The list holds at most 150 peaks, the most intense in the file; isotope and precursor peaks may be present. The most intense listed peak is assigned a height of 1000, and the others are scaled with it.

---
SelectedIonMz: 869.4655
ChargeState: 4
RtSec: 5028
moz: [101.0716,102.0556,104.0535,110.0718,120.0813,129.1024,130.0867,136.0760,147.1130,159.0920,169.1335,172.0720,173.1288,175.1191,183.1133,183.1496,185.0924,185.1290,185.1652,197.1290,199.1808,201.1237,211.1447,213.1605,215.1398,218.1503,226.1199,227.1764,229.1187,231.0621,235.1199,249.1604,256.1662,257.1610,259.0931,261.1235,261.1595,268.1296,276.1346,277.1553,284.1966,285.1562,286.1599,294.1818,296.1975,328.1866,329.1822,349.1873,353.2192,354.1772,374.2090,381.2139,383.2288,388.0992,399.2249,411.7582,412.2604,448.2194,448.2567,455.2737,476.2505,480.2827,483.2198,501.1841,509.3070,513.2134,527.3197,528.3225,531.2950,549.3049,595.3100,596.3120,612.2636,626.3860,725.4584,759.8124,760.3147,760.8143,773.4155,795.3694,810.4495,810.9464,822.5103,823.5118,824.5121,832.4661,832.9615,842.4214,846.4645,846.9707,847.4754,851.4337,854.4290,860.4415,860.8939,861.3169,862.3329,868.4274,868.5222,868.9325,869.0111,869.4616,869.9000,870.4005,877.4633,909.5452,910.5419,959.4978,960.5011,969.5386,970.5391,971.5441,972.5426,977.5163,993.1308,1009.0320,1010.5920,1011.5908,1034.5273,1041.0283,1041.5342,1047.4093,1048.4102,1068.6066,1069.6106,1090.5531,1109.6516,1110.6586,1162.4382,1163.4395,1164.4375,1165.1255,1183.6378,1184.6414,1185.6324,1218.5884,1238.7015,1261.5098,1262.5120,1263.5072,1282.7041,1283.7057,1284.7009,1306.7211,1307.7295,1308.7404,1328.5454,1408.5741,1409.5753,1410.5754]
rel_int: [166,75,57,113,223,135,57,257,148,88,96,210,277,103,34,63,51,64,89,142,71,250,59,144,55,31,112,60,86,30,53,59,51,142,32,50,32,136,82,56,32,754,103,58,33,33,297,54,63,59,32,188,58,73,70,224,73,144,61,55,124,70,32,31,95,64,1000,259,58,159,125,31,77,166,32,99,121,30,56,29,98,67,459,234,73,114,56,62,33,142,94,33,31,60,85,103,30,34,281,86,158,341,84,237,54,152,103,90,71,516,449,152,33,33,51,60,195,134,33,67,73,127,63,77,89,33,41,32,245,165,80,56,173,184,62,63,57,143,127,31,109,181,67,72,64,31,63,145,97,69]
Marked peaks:
147.1130,y1
527.3197,y5
626.3860,y6
725.4584,y7
822.5103,y8
411.7582,y8 2+
909.5452,y9
455.2737,y9 2+
1010.5920,y10
1109.6516,y11
1238.7015,y12
172.0720,b2
285.1562,b3
448.2194,b4
977.5163,b9
1034.5273,b10
129.1024,y1-H2O
130.0867,y1-NH3
509.3070,y5-H2O
268.1296,b3-NH3
959.4978,b9-H2O
257.1610,a3
276.1346,internal AFG
294.1818,internal VPP
296.1975,internal PVV
354.1772,internal PQQ
374.2090,internal IYP
381.2139,internal VPPS
383.2288,internal PLTA
483.2198,internal PQQE
612.2636,internal PQQEE
101.0716,imm(Q)
102.0556,imm(E)
120.0813,imm(F)
136.0760,imm(Y)
286.1599,b3 isotope
412.2604,y8 2+ isotope
528.3225,y5 isotope
823.5118,y8 isotope
824.5121,y8 2nd isotope
910.5419,y9 isotope
960.5011,b9-H2O isotope
1011.5908,y10 isotope
1110.6586,y11 isotope
Match: NGIYPLTAFGLPRPQQPQQEEVTSPVVPPSVK selected as M+1
Assignment confidence: 80%

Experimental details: Sampled organism(s): Homo sapiens. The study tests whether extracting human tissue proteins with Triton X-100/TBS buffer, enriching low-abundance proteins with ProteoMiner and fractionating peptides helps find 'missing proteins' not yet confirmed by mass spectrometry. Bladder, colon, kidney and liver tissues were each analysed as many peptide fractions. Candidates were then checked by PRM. Recorded for this sample: material: kidney tissue; method: LC-MS/MS, Q Exactive HF. Protease: trypsin. Spectra were acquired by HCD fragmentation.